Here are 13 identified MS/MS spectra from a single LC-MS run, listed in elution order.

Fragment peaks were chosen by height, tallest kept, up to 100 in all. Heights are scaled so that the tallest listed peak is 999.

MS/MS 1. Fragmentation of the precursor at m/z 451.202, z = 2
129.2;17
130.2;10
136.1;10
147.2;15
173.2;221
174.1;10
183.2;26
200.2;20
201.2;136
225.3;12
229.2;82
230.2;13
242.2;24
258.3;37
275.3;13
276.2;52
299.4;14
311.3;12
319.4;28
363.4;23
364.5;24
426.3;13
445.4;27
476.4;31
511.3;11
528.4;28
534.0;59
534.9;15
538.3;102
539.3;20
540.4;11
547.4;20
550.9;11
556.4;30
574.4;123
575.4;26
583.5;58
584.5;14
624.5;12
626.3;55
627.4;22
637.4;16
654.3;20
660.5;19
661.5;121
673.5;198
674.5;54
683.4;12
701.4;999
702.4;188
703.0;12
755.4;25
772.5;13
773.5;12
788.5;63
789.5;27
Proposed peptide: SLYM(ox)DEK
Conf.: 0.99
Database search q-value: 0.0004
Observed mass: 900.389 Da
Assignments:
* 276.2 = y2
* 538.3 = y4
* 701.4 = y5
* 201.2 = b2
* 626.3 = b5
* 755.4 = b6
* 258.3 = y2-H2O
* 183.2 = b2-H2O
* 173.2 = a2
* 539.3 = y4 13C
* 627.4 = b5 13C
* 702.4 = y5 13C

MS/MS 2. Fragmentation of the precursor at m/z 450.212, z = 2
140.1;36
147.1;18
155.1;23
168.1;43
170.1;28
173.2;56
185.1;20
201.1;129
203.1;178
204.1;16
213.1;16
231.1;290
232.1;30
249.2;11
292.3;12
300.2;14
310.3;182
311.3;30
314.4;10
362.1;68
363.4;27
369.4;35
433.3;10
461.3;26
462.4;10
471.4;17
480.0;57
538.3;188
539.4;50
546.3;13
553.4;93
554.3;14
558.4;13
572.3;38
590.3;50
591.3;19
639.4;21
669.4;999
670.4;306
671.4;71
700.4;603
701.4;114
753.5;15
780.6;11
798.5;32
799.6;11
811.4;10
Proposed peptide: TEMVEYK
Conf.: 0.99
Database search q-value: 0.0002
Observed mass: 898.409 Da
Assignments:
* 147.1 = y1
* 310.3 = y2
* 538.3 = y4
* 669.4 = y5
* 798.5 = y6
* 231.1 = b2
* 362.1 = b3
* 461.3 = b4
* 590.3 = b5
* 572.3 = b5-H2O
* 203.1 = a2
* 462.4 = b4 13C
* 539.4 = y4 13C
* 591.3 = b5 13C
* 670.4 = y5 13C
* 799.6 = y6 13C

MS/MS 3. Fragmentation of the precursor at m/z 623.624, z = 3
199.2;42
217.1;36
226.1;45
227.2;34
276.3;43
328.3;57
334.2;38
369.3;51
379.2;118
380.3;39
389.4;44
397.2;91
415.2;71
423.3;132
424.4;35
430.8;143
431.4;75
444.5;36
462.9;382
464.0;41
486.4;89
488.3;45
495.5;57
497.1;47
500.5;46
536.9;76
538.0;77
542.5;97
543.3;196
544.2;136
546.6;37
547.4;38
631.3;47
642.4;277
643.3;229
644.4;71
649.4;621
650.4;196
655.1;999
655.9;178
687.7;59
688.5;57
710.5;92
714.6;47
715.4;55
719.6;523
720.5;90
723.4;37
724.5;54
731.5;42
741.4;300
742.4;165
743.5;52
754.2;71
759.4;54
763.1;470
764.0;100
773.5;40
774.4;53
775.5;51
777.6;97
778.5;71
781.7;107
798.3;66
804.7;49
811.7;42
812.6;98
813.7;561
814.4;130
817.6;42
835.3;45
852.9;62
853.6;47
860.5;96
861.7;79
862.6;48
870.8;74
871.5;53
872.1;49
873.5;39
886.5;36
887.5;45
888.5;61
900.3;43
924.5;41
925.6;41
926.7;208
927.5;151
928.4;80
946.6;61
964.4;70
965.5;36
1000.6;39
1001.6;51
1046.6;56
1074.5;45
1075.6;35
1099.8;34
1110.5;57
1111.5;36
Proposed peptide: QDTSEVVGEM(ox)KPEFEK
Conf.: 0.99
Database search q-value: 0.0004
Observed mass: 1867.850 Da
Assignments:
* 276.3 = y2
* 423.3 = y3
* 649.4 = y5
* 777.6 = y6
* 924.5 = y7
* 462.9 = y7(2+)
* 1110.5 = y9
* 655.1 = y11(2+)
* 719.6 = y12(2+)
* 763.1 = y13(2+)
* 813.7 = y14(2+)
* 710.5 = y12-H2O(2+)
* 543.3 = b5-H2O
* 642.4 = b6-H2O
* 741.4 = b7-H2O
* 424.4 = y3 13C
* 650.4 = y5 13C
* 1111.5 = y9 13C

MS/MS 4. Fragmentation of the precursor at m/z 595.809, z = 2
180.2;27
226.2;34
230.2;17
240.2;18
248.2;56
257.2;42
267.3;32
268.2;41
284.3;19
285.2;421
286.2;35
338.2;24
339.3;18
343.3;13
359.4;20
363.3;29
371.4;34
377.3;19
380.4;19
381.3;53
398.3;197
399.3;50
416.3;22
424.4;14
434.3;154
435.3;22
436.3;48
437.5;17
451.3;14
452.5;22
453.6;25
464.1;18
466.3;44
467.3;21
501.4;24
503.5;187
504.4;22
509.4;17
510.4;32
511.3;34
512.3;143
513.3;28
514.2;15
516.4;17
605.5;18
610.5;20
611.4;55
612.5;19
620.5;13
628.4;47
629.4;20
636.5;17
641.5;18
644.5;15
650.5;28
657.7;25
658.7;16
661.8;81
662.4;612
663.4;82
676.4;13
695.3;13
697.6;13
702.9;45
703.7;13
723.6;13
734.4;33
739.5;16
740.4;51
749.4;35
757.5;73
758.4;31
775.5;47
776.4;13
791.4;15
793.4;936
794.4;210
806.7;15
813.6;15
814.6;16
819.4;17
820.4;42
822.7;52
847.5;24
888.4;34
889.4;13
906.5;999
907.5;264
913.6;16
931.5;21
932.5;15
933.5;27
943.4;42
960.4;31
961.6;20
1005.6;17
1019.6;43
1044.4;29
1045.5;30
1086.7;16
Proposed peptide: NGLLMVEGETK
Conf.: 0.99
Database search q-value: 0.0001
Observed mass: 1189.603 Da
Assignments:
* 248.2 = y2
* 434.3 = y4
* 662.4 = y6
* 793.4 = y7
* 906.5 = y8
* 1019.6 = y9
* 510.4 = y9(2+)
* 285.2 = b3
* 398.3 = b4
* 628.4 = b6
* 757.5 = b7
* 416.3 = y4-H2O
* 775.5 = y7-H2O
* 267.3 = b3-H2O
* 268.2 = b3-NH3
* 381.3 = b4-NH3
* 511.3 = b5-H2O
* 512.3 = b5-NH3
* 610.5 = b6-H2O
* 611.4 = b6-NH3
* 740.4 = b7-NH3
* 257.2 = a3
* 399.3 = b4 13C
* 435.3 = y4 13C
* 513.3 = b5-NH3 13C
* 612.5 = b6-NH3 13C
* 629.4 = b6 13C
* 663.4 = y6 13C
* 758.4 = b7 13C
* 794.4 = y7 13C
* 907.5 = y8 13C

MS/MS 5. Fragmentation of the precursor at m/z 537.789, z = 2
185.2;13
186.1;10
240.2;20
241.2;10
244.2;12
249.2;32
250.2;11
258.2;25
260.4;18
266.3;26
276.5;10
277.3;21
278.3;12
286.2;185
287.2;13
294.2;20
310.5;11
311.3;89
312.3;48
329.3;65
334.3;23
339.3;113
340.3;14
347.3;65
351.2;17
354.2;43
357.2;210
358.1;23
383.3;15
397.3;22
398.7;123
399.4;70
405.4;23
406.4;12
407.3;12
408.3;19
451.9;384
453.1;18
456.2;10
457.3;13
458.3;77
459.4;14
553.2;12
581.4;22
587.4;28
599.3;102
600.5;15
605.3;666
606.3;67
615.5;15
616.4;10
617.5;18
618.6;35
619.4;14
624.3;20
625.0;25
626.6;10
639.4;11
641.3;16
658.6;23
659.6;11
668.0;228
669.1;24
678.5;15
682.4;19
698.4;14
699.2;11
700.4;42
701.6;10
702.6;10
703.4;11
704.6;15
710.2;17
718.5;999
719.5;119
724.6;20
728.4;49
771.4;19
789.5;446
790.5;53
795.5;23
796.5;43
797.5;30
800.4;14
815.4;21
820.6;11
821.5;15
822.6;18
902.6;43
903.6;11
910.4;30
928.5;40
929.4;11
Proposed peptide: GDLALEESLK
Conf.: 0.99
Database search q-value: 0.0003
Observed mass: 1073.563 Da
Assignments:
* 347.3 = y3
* 605.3 = y5
* 718.5 = y6
* 789.5 = y7
* 902.6 = y8
* 451.9 = y8(2+)
* 286.2 = b3
* 357.2 = b4
* 599.3 = b6
* 728.4 = b7
* 815.4 = b8
* 928.5 = b9
* 458.3 = y4-H2O
* 587.4 = y5-H2O
* 339.3 = b4-H2O
* 581.4 = b6-H2O
* 910.4 = b9-H2O
* 258.2 = a3
* 358.1 = b4 13C
* 459.4 = y4-H2O 13C
* 600.5 = b6 13C
* 606.3 = y5 13C
* 719.5 = y6 13C
* 790.5 = y7 13C
* 903.6 = y8 13C
* 929.4 = b9 13C

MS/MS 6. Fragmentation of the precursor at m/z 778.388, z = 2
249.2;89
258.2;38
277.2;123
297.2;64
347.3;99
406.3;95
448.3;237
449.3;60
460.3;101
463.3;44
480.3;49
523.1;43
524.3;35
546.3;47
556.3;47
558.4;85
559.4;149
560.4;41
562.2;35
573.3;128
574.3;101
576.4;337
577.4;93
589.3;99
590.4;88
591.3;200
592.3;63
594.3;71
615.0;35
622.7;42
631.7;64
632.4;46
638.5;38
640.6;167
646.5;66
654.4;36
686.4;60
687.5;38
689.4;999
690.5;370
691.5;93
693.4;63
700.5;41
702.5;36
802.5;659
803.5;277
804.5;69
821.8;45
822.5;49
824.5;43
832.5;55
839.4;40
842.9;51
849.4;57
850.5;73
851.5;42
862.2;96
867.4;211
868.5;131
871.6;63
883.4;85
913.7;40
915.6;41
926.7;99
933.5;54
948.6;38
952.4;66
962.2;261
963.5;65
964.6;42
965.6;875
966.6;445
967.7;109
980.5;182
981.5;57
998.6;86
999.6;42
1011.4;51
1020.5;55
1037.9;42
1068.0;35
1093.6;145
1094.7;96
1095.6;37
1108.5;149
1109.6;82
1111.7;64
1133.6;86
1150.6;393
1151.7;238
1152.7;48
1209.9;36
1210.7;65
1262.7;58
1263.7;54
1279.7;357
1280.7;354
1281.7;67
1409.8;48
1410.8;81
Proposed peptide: FEEGQYILQTAEK
Conf.: 0.99
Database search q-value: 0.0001
Observed mass: 1554.761 Da
Assignments:
* 347.3 = y3
* 448.3 = y4
* 576.4 = y5
* 689.4 = y6
* 802.5 = y7
* 965.6 = y8
* 1093.6 = y9
* 1150.6 = y10
* 1279.7 = y11
* 640.6 = y11(2+)
* 277.2 = b2
* 406.3 = b3
* 463.3 = b4
* 591.3 = b5
* 867.4 = b7
* 980.5 = b8
* 1108.5 = b9
* 1409.8 = b12
* 258.2 = y2-H2O
* 558.4 = y5-H2O
* 559.4 = y5-NH3
* 948.6 = y8-NH3
* 1133.6 = y10-NH3
* 573.3 = b5-H2O
* 849.4 = b7-H2O
* 850.5 = b7-NH3
* 963.5 = b8-NH3
* 249.2 = a2
* 449.3 = y4 13C
* 560.4 = y5-NH3 13C
* 577.4 = y5 13C
* 592.3 = b5 13C
* 690.5 = y6 13C
* 803.5 = y7 13C
* 851.5 = b7-NH3 13C
* 868.5 = b7 13C
* 964.6 = b8-NH3 13C
* 966.6 = y8 13C
* 981.5 = b8 13C
* 1094.7 = y9 13C
* 1109.6 = b9 13C
* 1151.7 = y10 13C

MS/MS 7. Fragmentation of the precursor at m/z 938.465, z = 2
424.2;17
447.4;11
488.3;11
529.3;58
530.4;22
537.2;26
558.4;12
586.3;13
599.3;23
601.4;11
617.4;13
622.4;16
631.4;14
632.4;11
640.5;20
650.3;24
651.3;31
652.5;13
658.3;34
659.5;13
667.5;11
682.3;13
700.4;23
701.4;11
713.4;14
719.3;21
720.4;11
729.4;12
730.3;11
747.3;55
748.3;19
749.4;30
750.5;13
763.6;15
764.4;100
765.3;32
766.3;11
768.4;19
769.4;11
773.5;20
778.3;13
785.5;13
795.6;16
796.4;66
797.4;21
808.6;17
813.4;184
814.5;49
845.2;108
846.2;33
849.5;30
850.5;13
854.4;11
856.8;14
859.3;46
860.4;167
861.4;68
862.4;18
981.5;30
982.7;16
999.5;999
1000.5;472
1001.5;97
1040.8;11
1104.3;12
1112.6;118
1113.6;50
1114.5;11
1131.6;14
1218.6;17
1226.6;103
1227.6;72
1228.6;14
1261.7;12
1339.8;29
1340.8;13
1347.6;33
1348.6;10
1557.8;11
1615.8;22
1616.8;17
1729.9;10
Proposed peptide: IM(ox)EM(ox)LNIPEDEPITAK
Conf.: 0.99
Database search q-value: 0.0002
Observed mass: 1874.915 Da
Assignments:
* 529.3 = y5
* 658.3 = y6
* 999.5 = y9
* 1112.6 = y10
* 1226.6 = y11
* 1339.8 = y12
* 1615.8 = y14
* 537.2 = b4
* 650.3 = b5
* 764.4 = b6
* 1347.6 = b11
* 981.5 = y9-H2O
* 747.3 = b6-NH3
* 859.3 = b7-H2O
* 860.4 = b7-NH3
* 849.5 = a7
* 530.4 = y5 13C
* 659.5 = y6 13C
* 748.3 = b6-NH3 13C
* 765.3 = b6 13C
* 861.4 = b7-NH3 13C
* 982.7 = y9-H2O 13C
* 1000.5 = y9 13C
* 1113.6 = y10 13C
* 1227.6 = y11 13C
* 1340.8 = y12 13C
* 1348.6 = b11 13C
* 1616.8 = y14 13C

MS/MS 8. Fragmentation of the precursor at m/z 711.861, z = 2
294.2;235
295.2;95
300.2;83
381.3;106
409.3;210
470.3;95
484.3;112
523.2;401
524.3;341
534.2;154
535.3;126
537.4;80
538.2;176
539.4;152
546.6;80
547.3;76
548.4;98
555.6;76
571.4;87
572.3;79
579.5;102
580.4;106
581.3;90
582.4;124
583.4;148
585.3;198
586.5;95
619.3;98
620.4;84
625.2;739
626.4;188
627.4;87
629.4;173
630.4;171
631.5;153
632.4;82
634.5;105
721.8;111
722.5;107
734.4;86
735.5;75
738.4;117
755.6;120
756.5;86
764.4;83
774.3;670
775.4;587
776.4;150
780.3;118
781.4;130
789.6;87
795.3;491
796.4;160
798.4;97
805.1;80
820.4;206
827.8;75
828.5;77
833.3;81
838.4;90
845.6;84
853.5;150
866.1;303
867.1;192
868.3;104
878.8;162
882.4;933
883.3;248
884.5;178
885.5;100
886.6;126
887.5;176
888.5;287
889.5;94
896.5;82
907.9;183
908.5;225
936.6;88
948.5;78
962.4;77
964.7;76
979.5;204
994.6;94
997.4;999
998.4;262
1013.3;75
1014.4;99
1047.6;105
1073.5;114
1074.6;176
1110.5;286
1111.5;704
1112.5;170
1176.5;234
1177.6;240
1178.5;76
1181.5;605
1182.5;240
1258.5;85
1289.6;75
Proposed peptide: QIALDSGLSEDFK
Conf.: 0.99
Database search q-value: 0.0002
Observed mass: 1421.707 Da
Assignments:
* 294.2 = y2
* 538.2 = y4
* 625.2 = y5
* 738.4 = y6
* 795.3 = y7
* 882.4 = y8
* 997.4 = y9
* 1110.5 = y10
* 1181.5 = y11
* 798.4 = b8
* 1014.4 = b10
* 523.2 = b5-H2O
* 781.4 = b8-NH3
* 1111.5 = b11-H2O
* 409.3 = b4-NH3 or y3
* 796.4 = y7 13C
* 883.3 = y8 13C
* 998.4 = y9 13C
* 1112.5 = b11-H2O 13C
* 1182.5 = y11 13C

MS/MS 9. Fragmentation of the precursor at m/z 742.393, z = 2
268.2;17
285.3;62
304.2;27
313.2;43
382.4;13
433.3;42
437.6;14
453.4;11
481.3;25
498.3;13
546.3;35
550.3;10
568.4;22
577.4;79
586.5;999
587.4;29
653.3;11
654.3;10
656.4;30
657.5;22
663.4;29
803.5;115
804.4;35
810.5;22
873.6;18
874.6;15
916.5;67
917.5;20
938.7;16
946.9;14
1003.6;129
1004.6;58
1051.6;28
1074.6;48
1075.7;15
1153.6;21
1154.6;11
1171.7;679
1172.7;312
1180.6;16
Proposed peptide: AGALPASLEQLEER
Conf.: 0.99
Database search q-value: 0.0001
Observed mass: 1482.771 Da
Assignments:
* 304.2 = y2
* 433.3 = y3
* 546.3 = y4
* 803.5 = y6
* 916.5 = y7
* 1003.6 = y8
* 1074.6 = y9
* 1171.7 = y10
* 586.5 = y10(2+)
* 313.2 = b4
* 481.3 = b6
* 568.4 = b7
* 810.5 = b9
* 1051.6 = b11
* 1180.6 = b12
* 656.4 = y5-H2O
* 1153.6 = y10-H2O
* 577.4 = y10-H2O(2+)
* 663.4 = b8-H2O
* 285.3 = a4
* 804.4 = y6 13C
* 917.5 = y7 13C
* 1004.6 = y8 13C
* 1075.7 = y9 13C
* 1172.7 = y10 13C

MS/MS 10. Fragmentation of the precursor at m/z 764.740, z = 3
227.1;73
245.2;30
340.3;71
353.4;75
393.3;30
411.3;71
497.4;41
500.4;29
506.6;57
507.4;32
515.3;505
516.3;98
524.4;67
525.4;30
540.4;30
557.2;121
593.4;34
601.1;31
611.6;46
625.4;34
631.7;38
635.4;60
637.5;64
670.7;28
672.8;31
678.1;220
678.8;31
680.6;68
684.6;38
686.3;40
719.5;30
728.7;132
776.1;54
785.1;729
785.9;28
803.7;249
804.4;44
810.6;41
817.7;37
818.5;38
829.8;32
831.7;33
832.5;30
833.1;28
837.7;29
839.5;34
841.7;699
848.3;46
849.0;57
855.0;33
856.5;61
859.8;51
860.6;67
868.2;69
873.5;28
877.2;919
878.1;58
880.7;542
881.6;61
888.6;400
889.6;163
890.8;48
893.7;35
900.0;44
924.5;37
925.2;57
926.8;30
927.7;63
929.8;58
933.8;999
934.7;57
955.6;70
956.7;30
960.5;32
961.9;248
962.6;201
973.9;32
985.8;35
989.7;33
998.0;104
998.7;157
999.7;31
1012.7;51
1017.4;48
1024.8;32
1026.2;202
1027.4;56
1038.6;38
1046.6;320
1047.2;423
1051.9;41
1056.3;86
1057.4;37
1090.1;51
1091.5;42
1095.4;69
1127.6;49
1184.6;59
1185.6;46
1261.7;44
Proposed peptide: LSPEIAIITNIDSDHLEHFK
Conf.: 0.99
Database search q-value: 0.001
Observed mass: 2291.198 Da
Assignments:
* 1127.6 = y9
* 678.1 = y11(2+)
* 728.7 = y12(2+)
* 785.1 = y13(2+)
* 841.7 = y14(2+)
* 877.2 = y15(2+)
* 933.8 = y16(2+)
* 998.0 = y17(2+)
* 1046.6 = y18(2+)
* 540.4 = b5

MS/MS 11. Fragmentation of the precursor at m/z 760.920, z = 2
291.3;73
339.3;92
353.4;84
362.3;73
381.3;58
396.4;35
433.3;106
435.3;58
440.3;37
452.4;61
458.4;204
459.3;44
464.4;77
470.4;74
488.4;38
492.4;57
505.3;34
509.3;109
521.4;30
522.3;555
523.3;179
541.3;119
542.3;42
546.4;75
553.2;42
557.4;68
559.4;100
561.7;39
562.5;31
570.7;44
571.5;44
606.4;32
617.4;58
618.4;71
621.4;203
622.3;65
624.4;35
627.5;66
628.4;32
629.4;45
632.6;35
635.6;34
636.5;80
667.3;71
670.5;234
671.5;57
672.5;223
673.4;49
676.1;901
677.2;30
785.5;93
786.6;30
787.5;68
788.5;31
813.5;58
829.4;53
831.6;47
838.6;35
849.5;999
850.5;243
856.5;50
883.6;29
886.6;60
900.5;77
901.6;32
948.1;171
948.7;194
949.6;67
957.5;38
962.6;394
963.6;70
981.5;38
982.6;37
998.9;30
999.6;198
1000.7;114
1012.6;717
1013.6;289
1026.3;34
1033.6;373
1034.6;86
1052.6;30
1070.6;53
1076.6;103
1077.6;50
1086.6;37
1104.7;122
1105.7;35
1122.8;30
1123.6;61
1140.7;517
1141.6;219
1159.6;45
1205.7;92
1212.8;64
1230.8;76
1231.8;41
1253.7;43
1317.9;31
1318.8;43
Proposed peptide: LGPIQYDLVSLM(ox)R
Conf.: 0.90
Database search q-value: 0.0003
Observed mass: 1519.825 Da
Assignments:
* 435.3 = y3
* 522.3 = y4
* 621.4 = y5
* 849.5 = y7
* 1012.6 = y8
* 1140.7 = y9
* 1253.7 = y10
* 676.1 = y11(2+)
* 381.3 = b4
* 509.3 = b5
* 672.5 = b6
* 787.5 = b7
* 900.5 = b8
* 999.6 = b9
* 1086.6 = b10
* 505.3 = y4-NH3
* 831.6 = y7-H2O
* 1123.6 = y9-NH3
* 492.4 = b5-NH3
* 981.5 = b9-H2O
* 353.4 = a4
* 523.3 = y4 13C
* 622.3 = y5 13C
* 673.4 = b6 13C
* 788.5 = b7 13C
* 850.5 = y7 13C
* 901.6 = b8 13C
* 1000.7 = b9 13C
* 1013.6 = y8 13C
* 1141.6 = y9 13C

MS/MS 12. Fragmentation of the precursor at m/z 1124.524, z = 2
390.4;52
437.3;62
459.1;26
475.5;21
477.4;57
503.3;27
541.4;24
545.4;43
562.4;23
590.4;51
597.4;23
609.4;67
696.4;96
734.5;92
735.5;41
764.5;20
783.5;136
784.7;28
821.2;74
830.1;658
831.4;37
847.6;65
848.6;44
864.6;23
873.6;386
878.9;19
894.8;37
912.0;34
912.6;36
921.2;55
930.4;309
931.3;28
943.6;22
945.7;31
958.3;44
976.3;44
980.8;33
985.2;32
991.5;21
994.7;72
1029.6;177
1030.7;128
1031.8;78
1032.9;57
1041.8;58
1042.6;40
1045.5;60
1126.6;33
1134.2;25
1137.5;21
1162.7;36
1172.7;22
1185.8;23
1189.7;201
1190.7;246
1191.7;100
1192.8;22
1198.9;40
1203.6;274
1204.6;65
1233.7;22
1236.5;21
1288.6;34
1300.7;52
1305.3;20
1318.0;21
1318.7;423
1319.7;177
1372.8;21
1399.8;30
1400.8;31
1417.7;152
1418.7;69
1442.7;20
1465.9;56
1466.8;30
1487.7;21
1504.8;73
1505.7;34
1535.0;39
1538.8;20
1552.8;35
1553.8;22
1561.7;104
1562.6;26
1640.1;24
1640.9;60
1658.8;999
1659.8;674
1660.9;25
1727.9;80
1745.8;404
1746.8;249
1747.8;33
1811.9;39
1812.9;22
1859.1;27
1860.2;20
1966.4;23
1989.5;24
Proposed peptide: FLEISPGSVDSGEFSSGDYVR
Conf.: 0.99
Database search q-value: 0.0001
Observed mass: 2247.033 Da
Assignments:
* 437.3 = y3
* 609.4 = y5
* 696.4 = y6
* 783.5 = y7
* 930.4 = y8
* 1203.6 = y11
* 1318.7 = y12
* 1417.7 = y13
* 1504.8 = y14
* 1561.7 = y15
* 1658.8 = y16
* 830.1 = y16(2+)
* 1745.8 = y17
* 873.6 = y17(2+)
* 503.3 = b4
* 590.4 = b5
* 1045.5 = b10
* 1189.7 = b12
* 1465.9 = b14
* 1552.8 = b15
* 1811.9 = b18
* 1487.7 = y14-NH3
* 1640.9 = y16-H2O
* 1727.9 = y17-H2O
* 562.4 = a5
* 784.7 = y7 13C
* 931.3 = y8 13C
* 1204.6 = y11 13C
* 1319.7 = y12 13C
* 1418.7 = y13 13C
* 1466.8 = b14 13C
* 1505.7 = y14 13C
* 1553.8 = b15 13C
* 1562.6 = y15 13C
* 1659.8 = y16 13C
* 1746.8 = y17 13C
* 1812.9 = b18 13C

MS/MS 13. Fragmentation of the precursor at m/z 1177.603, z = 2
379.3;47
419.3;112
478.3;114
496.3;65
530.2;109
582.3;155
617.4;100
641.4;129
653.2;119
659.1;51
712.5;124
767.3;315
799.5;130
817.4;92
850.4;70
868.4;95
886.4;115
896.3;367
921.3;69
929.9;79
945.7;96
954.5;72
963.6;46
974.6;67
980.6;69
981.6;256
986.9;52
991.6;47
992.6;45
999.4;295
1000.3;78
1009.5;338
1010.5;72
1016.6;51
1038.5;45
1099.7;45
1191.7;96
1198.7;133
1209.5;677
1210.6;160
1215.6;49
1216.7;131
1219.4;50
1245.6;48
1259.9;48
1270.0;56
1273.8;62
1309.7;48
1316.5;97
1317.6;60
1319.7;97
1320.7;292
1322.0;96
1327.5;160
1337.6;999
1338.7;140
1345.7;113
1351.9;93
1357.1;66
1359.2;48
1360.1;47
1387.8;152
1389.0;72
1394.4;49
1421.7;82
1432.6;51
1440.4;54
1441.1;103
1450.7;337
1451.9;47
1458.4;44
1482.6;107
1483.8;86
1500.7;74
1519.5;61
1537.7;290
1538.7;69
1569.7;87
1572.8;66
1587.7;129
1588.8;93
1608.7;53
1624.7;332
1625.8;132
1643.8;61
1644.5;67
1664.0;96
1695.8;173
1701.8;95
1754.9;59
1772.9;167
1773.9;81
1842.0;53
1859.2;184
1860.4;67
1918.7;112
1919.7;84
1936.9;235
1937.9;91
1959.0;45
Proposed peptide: SIPVVYASSIQAELENAYGQSK
Conf.: 0.99
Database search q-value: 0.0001
Observed mass: 2353.191 Da
Assignments:
* 419.3 = y4
* 582.3 = y5
* 653.2 = y6
* 767.3 = y7
* 896.3 = y8
* 1009.5 = y9
* 1209.5 = y11
* 1337.6 = y12
* 1450.7 = y13
* 1537.7 = y14
* 1624.7 = y15
* 1695.8 = y16
* 929.9 = y17(2+)
* 496.3 = b5
* 817.4 = b8
* 1216.7 = b12
* 1345.7 = b13
* 1587.7 = b15
* 1701.8 = b16
* 1772.9 = b17
* 991.6 = y9-H2O
* 1319.7 = y12-H2O
* 1320.7 = y12-NH3
* 1432.6 = y13-H2O
* 379.3 = b4-H2O
* 478.3 = b5-H2O
* 641.4 = b6-H2O
* 799.5 = b8-H2O
* 886.4 = b9-H2O
* 1198.7 = b12-H2O
* 1569.7 = b15-H2O
* 1754.9 = b17-H2O
* 1010.5 = y9 13C
* 1210.6 = y11 13C
* 1338.7 = y12 13C
* 1451.9 = y13 13C
* 1538.7 = y14 13C
* 1588.8 = b15 13C
* 1625.8 = y15 13C
* 1773.9 = b17 13C

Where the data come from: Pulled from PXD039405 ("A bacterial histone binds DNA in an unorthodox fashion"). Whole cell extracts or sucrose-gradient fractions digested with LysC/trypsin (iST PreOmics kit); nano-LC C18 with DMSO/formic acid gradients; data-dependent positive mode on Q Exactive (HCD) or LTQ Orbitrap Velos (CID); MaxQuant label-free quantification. Conditions of this sample: organism: Bdellovibrio bacteriovorus; material: cells; extract: sucrose gradient top fraction (soluble cytosolic proteins); method: LTQ Orbitrap Velos, CID, 120 min stepped gradient. The protease here was trypsin. Fragmentation = CID. MS2 resolution: low (0.5 m/z tolerance).